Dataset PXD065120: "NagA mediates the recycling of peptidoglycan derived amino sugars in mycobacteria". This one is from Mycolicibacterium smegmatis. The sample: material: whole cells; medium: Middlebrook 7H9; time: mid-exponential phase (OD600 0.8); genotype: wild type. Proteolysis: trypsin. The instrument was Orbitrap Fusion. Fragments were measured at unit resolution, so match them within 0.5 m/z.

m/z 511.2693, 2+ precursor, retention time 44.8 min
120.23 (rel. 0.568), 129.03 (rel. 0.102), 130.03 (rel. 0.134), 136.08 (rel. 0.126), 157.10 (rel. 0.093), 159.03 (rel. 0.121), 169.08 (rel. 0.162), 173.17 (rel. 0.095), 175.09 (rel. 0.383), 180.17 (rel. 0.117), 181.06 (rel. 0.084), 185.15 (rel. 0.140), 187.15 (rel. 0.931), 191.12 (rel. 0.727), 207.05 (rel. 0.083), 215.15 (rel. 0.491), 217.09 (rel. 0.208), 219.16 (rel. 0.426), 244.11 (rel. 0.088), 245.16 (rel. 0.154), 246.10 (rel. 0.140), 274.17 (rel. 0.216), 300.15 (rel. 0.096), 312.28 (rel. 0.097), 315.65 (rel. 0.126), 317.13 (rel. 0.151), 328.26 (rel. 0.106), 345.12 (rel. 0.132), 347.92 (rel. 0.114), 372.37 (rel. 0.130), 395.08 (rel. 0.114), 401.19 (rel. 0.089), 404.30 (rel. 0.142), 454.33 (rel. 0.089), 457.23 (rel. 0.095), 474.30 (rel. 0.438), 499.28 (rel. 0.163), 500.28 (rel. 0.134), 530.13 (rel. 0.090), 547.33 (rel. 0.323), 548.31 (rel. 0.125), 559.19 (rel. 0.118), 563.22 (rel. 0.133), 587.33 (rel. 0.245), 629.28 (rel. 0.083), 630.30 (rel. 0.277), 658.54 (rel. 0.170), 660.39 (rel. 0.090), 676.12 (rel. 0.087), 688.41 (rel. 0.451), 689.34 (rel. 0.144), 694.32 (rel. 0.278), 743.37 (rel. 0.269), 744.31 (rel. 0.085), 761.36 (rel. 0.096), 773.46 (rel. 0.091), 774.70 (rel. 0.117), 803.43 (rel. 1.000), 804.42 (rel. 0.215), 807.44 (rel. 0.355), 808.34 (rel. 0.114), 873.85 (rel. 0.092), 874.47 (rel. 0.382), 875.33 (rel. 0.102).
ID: FADTLAEVR, probability 0.98
Chemical formula: C45H72N12O15
Precursor error: +0.0 ppm
Cleavages seen: 7 of 8
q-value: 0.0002
Observed mass: 1020.524 Da
Stretches of unproven order: A6-E7
Fragment ions:
y7	803.43
a2	191.12
y6	688.41
y4	474.30
b2	219.16
y1	175.09
y8	874.47
y5	587.33
y2	274.17
y7 isotope	804.42
y6 isotope	689.34
y8 isotope	875.33
y4-NH3	457.23
y1-H2O	157.10